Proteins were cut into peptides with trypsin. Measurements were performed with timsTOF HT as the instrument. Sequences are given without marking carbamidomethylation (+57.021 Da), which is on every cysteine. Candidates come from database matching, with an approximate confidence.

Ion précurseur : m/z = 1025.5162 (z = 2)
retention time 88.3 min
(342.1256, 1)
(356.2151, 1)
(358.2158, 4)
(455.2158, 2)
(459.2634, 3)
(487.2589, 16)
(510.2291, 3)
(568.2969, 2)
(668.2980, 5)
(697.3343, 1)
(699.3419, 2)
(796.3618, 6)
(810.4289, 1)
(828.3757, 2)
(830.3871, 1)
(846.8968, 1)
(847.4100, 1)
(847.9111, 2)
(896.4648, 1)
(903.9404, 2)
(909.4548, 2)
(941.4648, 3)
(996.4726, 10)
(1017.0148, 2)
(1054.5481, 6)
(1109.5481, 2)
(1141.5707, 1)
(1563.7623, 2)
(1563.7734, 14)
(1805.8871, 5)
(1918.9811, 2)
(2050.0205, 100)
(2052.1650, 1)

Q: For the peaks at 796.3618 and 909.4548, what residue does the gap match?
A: Observed 113.0930, residue mass 113.0841, matched to leucine or isoleucine (L/I).

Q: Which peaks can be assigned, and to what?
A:
* 510.2291 = y4
* 668.2980 = y6 +SA
* 796.3618 = y7 +Q
* 909.4548 = y8 +I
* 996.4726 = y9 +S
* 1109.5481 = y10 +I
* 1563.7623 = y14
* 846.8968 = y15^2+ +E
* 1805.8871 = y16 +L
* 1918.9811 = y17 +L
* 358.2158 = b3 +MLL
* 487.2589 = b4 +E
* 699.3419 = b6 +PD
* 828.3757 = b7 +E
* 941.4648 = b8 +L
* 1054.5481 = b9 +I
* 1141.5707 = b10 +S
* 459.2634 = a4
* 2050.0205 = precursor
* 356.2151 = int LLE
* 455.2158 = int LEPD
* 568.2969 = int PDELI

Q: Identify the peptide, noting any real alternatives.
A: MLLEPDELISIQSAYDGR [secure, 99%]

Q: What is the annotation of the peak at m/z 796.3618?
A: Ion y7 is the peak at m/z 796.3618: the last 7 residues (QSAYDGR), charge 1+.